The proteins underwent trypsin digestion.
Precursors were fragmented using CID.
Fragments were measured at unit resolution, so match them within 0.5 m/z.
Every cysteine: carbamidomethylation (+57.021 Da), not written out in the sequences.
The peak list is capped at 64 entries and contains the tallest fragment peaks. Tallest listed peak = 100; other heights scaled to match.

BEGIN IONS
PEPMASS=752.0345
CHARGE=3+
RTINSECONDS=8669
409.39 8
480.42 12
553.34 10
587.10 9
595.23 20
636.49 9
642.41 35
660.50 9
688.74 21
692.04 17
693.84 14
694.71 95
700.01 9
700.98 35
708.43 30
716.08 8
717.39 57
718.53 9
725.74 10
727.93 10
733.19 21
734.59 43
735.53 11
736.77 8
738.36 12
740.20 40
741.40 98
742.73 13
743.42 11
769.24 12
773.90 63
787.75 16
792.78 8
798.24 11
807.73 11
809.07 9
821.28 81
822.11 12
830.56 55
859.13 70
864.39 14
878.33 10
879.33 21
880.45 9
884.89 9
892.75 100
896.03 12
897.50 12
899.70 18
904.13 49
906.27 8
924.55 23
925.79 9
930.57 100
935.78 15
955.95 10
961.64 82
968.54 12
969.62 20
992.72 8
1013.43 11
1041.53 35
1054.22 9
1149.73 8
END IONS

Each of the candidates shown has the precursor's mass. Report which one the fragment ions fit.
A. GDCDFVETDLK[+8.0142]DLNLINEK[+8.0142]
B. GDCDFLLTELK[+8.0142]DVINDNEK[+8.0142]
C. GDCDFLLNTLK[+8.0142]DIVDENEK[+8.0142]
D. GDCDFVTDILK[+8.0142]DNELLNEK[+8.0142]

Answer C: GDCDFLLNTLK[+8.0142]DIVDENEK[+8.0142]. How many b and y ions match? 9 for A, 10 for B, 18 for C and 8 for D.

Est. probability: 99%
Identified fragments:
642.41	y5
741.40	y6
969.62	y8
553.34	y9++
660.50	y11++
717.39	y12++
773.90	y13++
830.56	y14++
904.13	y15++
961.64	y16++
1041.53	y17++
595.23	b5
708.43	b6
821.28	b7
1149.73	b10
700.98	b12++
864.39	b15++
692.04	b12-H2O++
822.11	b7 M+1